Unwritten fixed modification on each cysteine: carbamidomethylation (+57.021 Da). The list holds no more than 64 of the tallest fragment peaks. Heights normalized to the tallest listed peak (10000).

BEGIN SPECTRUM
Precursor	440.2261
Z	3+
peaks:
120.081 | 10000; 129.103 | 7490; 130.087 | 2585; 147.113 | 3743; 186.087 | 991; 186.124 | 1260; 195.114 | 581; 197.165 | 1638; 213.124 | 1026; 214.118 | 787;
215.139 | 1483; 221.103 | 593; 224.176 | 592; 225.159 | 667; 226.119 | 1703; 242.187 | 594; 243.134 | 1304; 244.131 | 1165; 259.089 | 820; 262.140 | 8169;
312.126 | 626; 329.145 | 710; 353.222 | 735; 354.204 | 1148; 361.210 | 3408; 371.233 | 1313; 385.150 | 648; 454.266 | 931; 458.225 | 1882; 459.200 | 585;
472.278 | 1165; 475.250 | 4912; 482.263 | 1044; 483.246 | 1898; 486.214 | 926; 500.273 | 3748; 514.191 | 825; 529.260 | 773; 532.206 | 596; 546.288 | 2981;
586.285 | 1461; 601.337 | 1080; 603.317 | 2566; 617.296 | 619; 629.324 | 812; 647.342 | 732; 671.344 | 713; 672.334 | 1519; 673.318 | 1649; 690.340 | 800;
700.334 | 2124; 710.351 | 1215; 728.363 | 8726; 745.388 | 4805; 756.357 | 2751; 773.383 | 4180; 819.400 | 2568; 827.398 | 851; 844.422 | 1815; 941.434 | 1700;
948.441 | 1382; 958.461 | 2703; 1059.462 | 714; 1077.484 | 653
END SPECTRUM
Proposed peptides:
1) KIEEFS(-18.01)GANVDK (strong)
Mods: dehydration on S6
Elemental formula: C58H91N15O20
Calculated monoisotopic mass: 1317.6565 Da
Bond coverage: 10 of 11
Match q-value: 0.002
Measured neutral mass: 1317.656 Da
Order taken from the database: K1-I2
Fragment ions: 147.113 = y1 +K, 262.140 = y2 +D, 361.210 = y3 +V, 475.250 = y4 +N, 546.288 = y5 +A, 603.317 = y6 +G, 672.334 = y7 +S(-18.01), 819.400 = y8 +F, 948.441 = y9 +E, 1077.484 = y10 +E, 242.187 = b2 +KI, 371.233 = b3 +E, 500.273 = b4 +E, 647.342 = b5 +F, 773.383 = b7 +S(-18.01)G, 844.422 = b8 +A, 958.461 = b9 +N, 129.103 = y1-H2O, 130.087 = y1-NH3, 244.131 = y2-H2O, 458.225 = y4-NH3, 586.285 = y6-NH3, 224.176 = b2-H2O, 225.159 = b2-NH3, 353.222 = b3-H2O, 354.204 = b3-NH3, 482.263 = b4-H2O, 483.246 = b4-NH3, 629.324 = b5-H2O, 756.357 = b7-NH3, 827.398 = b8-NH3, 941.434 = b9-NH3, 472.278 = a4, 745.388 = a7, 186.087 = internal AN, 186.124 = internal NV-CO, 214.118 = internal NV, 215.139 = internal IE-CO, 243.134 = internal IE, 329.145 = internal NVD, 120.081 = immonium F

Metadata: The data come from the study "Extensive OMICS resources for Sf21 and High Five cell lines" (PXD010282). Species listed for the study: Spodoptera frugiperda and Trichoplusia ni. Sample conditions: strain: High Five; material: cells; extract: tryptic peptides, high pH reversed-phase prefractionated; method: MaxQuant Andromeda peak list, HCD FTMS. The protease here was trypsin. Processing: isotope clusters collapsed and converted to charge 1; other peaks left as measured.